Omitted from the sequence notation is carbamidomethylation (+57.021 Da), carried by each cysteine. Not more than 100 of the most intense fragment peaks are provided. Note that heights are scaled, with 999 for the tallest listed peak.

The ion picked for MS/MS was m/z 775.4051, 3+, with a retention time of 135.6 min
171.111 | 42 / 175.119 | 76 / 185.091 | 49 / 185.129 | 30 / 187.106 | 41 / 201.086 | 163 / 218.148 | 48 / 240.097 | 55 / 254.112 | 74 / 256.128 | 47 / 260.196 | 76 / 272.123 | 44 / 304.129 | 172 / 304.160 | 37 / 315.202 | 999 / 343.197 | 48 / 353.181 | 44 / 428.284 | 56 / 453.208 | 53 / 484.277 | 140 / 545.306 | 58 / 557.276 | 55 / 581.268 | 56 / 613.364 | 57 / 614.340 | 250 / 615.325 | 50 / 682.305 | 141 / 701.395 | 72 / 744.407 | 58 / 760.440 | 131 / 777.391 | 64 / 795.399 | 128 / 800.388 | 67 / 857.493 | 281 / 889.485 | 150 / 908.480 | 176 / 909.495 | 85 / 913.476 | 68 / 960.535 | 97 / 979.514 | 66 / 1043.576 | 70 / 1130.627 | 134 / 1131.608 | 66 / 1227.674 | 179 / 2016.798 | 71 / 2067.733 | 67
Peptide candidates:
- DSLHQTIIAEQQAEGCGLIIK (high)
Precursor error: +4.0 ppm; Share of listed intensity explained: 24%; Backbone bonds with an ion: 10 of 20; Species: Pseudomonas aeruginosa; Stretches of unproven order: D1-H4, E10-Q12, G15-I19, I20-K21
Annotated peaks:
908.480	b8
889.485	y8
682.305	b6
760.440	y7
795.399	b7
960.535	y9
260.196	y2
979.514	b9
777.391	b7-H2O
581.268	b5
453.208	b4
343.197	internal QTI
Looks chimeric with: ASYPSSVLMNAIPAK, 2+, precursor 774.91. Ions: y2 218.148, y3 315.202, y4 428.284, y6 613.364, y7 744.407, y8 857.493, y11 1130.627, y12 1227.674

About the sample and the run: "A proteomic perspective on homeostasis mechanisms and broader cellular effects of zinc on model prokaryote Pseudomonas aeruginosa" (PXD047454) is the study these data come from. The sample was taken from Pseudomonas aeruginosa PAO1. Proteomic study of how zinc availability affects Pseudomonas aeruginosa, comparing cultures grown in M9 minimal medium with or without 14.2 µM added Zn2+. Strain MPAO1 and a cntM knockout unable to make the zinc-complexing metabolite pseudopaline were used, with biological triplicates analysed by both DDA and DIA. Sample details: material: cells; medium: M9 minimal medium; time: 16 h (mid-log phase). The peptides result from digestion with trypsin. Run on Q Exactive.